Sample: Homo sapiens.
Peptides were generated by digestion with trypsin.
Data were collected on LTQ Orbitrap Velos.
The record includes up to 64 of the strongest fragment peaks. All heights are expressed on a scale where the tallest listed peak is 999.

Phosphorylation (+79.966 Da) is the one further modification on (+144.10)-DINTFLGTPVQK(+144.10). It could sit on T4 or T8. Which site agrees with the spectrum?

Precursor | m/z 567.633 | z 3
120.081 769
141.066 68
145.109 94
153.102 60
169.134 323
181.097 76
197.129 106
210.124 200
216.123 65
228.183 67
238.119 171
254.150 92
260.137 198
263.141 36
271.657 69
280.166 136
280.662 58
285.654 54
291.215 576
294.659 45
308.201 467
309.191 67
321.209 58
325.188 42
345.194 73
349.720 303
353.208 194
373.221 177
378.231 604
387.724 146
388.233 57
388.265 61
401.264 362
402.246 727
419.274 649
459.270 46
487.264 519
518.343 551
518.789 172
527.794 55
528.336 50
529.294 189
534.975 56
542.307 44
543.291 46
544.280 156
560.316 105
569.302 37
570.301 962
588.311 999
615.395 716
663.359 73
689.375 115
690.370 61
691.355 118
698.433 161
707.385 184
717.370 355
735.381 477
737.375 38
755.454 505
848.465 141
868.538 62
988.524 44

site: T8 | peptide: (+144.10)-DINTFLGT(+79.97)PVQK(+144.10). Judged by b4 at 588.311, b5 at 735.381 and b6 at 848.465, the fit is to T8 and not to T4.

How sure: firm, 99%
What each peak is: immonium F 120.08, intact tag 145.11, int PV-28 169.13, int PV 197.13, b1 260.14, y1 291.22, y4^2+ 308.20, int PVQ 325.19, y5-98^2+ 349.72, b2 373.22, y6-98^2+ 378.23, y2-18 401.26, y2-17 402.25, y2 419.27, a3 459.27, b3 487.26, y3 518.34, prec-98^3+ 534.98, a4 560.32, b4-18 570.30, b4 588.31, y4 615.40, y5-98 698.43, a5 707.39, b5-18 717.37, b5 735.38, y6-98 755.45, b6 848.47, y7-98 868.54, b8-98 988.52